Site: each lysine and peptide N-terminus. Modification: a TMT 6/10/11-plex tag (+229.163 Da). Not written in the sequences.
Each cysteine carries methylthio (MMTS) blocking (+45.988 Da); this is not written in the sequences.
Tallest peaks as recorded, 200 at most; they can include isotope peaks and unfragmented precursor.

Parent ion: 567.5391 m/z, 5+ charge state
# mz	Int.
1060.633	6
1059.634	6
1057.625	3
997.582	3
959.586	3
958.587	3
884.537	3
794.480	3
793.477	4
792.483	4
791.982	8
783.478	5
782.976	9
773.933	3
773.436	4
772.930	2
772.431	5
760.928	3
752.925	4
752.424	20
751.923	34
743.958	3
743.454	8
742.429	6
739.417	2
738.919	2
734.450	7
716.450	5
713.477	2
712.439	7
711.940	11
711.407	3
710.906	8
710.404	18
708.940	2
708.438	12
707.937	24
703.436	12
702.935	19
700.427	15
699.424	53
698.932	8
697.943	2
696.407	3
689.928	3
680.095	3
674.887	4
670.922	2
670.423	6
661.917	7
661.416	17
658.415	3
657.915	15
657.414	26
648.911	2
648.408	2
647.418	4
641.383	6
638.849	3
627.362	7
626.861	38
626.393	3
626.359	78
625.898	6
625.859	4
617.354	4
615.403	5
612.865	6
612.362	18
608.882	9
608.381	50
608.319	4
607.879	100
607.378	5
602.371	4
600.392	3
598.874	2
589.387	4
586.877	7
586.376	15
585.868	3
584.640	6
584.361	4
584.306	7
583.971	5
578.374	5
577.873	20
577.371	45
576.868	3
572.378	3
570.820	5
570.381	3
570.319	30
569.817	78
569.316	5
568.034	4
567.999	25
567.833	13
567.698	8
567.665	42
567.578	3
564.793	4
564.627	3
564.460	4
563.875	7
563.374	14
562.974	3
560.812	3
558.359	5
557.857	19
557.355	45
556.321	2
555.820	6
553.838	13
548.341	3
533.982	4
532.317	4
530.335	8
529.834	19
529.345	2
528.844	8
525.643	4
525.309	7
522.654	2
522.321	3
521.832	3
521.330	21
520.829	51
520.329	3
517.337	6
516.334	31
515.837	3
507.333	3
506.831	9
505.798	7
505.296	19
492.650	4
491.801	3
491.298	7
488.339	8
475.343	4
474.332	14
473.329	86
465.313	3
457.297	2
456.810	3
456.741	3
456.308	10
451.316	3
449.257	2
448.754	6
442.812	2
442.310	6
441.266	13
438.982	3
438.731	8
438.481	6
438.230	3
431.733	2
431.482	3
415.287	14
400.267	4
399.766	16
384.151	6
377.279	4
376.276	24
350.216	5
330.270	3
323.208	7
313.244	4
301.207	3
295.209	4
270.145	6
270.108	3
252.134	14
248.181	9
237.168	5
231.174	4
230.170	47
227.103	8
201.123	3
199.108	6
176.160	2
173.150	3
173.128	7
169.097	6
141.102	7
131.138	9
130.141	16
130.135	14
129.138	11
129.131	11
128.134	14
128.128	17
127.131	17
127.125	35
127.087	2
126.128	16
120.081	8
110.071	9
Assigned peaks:
376.276  y(1) +K
473.329  y(2) +P
237.168  y(2)^2
602.371  y(3) +E
699.424  y(4) +P
350.216  y(4)^2
528.844  y(5)^2 +K
557.355  y(6)^2 +G
607.879  y(7)^2 +T
657.414  y(8)^2 +V
707.937  y(9)^2 +T
743.454  y(10)^2 +A
791.982  y(11)^2 +P
301.207  b(1) +A
448.754  b(4)^2 +GT[+79.9663]K
505.296  b(5)^2 +I
569.817  b(6)^2 +E
626.359  b(7)^2 +L
674.887  b(8)^2 +P
710.404  b(9)^2 +A
760.928  b(10)^2 +T
584.361  y(3)-H2O
520.329  y(5)-NH3^2
598.874  y(7)-H2O^2
648.408  y(8)-H2O^2
698.932  y(9)-H2O^2
734.450  y(10)-H2O^2
782.976  y(11)-H2O^2
441.266  b(3)-H3PO4
399.766  b(4)-H3PO4^2
520.829  b(6)-H3PO4^2
560.812  b(6)-H2O^2
577.371  b(7)-H3PO4^2
617.354  b(7)-H2O^2
625.898  b(8)-H3PO4^2
661.416  b(9)-H3PO4^2
711.940  b(10)-H3PO4^2
751.923  b(10)-H2O^2
141.102  internal-PA-CO
169.097  internal-PA
173.128  internal-TV-CO
199.108  internal-PE-CO
201.123  internal-TV
227.103  internal-PE
252.134  internal-PAT-H2O
270.145  internal-PAT
415.287  internal-GK
516.334  internal-TGK
600.392  internal-KIE
615.403  internal-VTGK
641.383  internal-GKPE
713.477  internal-KIEL
230.170  tag ion
126.128  reporter
127.125  reporter
127.131  reporter
128.128  reporter
128.134  reporter
129.131  reporter
129.138  reporter
130.135  reporter
130.141  reporter
131.138  reporter
231.174  tag ion+i
377.279  y(1)+i
400.267  b(4)-H3PO4^2+i
449.257  b(4)^2+i
474.332  y(2)+i
505.798  b(5)^2+i
517.337  internal-TGK+i
521.330  b(6)-H3PO4^2+i
521.832  b(6)-H3PO4^2+2i
529.345  y(5)^2+i
557.857  y(6)^2+i
558.359  y(6)^2+2i
570.319  b(6)^2+i
570.820  b(6)^2+2i
577.873  b(7)-H3PO4^2+i
578.374  b(7)-H3PO4^2+2i
608.381  y(7)^2+i
608.882  y(7)^2+2i
626.861  b(7)^2+i
627.362  b(7)^2+2i
648.911  y(8)-H2O^2+i
657.915  y(8)^2+i
658.415  y(8)^2+2i
661.917  b(9)-H3PO4^2+i
700.427  y(4)+i
708.438  y(9)^2+i
708.940  y(9)^2+2i
710.906  b(9)^2+i
711.407  b(9)^2+2i
712.439  b(10)-H3PO4^2+i
743.958  y(10)^2+i
752.424  b(10)-H2O^2+i
752.925  b(10)-H2O^2+2i
783.478  y(11)-H2O^2+i
792.483  y(11)^2+i
Possible identities:
  AGT[+79.9663]KIELPATVTGKPEPK: almost certain, 99%
Formula: C114[13C]16H222N25[15N]4O37P | Theoretical neutral mass: 2832.6537 Da | Mass error: +1.9 ppm | Share of listed intensity explained: 72% | Bonds covered: 15 of 17 | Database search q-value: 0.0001 | Protein match: Titin (Ttn, A2ASS6) | Neutral mass: 2832.659 Da | Order taken from the database: G2-K4

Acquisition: Derived from Mus musculus. Digestion: trypsin. Source instrument: Orbitrap Fusion Lumos.